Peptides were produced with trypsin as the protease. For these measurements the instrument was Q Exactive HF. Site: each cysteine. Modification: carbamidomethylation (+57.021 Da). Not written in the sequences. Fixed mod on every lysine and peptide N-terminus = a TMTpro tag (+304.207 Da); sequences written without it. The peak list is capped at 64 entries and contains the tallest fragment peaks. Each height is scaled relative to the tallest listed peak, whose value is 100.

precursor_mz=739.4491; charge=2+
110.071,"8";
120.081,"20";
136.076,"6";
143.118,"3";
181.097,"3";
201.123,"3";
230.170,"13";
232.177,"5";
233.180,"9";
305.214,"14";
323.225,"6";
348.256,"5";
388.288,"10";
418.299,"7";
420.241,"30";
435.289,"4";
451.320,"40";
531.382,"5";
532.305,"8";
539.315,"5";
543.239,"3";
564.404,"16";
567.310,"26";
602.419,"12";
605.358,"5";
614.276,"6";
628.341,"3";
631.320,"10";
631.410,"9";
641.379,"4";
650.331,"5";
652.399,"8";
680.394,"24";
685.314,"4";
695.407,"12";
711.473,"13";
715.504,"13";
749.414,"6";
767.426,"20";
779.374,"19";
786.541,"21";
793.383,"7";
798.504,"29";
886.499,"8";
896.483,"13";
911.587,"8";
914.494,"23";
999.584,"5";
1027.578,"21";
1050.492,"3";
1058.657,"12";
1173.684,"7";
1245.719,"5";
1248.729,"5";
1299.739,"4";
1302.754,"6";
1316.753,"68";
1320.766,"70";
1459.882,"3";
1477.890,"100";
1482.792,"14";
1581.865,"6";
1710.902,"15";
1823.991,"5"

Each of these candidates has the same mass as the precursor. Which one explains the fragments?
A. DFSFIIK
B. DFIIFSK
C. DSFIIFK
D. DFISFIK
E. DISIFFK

The answer is DFISFIK, option D.

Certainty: 99%
Fragment ions: 120.081 [imm F], 305.214 [tag ion], 420.241 [b1], 451.320 [y1], 539.315 [a2], 564.404 [y2], 567.310 [b2], 652.399 [a3], 680.394 [b3], 711.473 [y3], 749.414 [b4-H2O], 767.426 [b4], 798.504 [y4], 886.499 [a5], 896.483 [b5-H2O], 911.587 [y5], 914.494 [b5], 999.584 [a6], 1027.578 [b6], 1058.657 [y6], 1477.890 [p]